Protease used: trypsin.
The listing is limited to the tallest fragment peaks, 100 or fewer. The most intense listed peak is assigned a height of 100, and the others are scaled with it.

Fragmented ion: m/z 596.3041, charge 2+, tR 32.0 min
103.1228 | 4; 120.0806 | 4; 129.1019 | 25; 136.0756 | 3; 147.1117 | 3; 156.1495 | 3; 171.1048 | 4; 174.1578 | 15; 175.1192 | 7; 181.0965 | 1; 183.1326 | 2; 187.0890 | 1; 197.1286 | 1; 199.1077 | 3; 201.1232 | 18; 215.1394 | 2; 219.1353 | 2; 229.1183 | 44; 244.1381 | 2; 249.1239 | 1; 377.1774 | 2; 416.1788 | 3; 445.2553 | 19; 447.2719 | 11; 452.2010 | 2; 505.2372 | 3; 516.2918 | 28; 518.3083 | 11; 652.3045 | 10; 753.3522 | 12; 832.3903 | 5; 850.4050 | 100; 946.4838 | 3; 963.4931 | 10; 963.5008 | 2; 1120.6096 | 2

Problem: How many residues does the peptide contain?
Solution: 10 residues.

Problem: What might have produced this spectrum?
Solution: {"VEIPTFQSDR": 0.99}

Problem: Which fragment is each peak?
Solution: y1 175.1192; y3 377.1774; y4 505.2372; y5 652.3045; y6 753.3522; y7 850.4050; y8 963.4931; b2 229.1183; y7-H2O 832.3903; a2 201.1232; internal PT-H2O 181.0965; internal PT 199.1077; internal TF 249.1239; F immonium 120.0806

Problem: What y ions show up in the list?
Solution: y1, y3, y4, y5, y6, y7 and y8.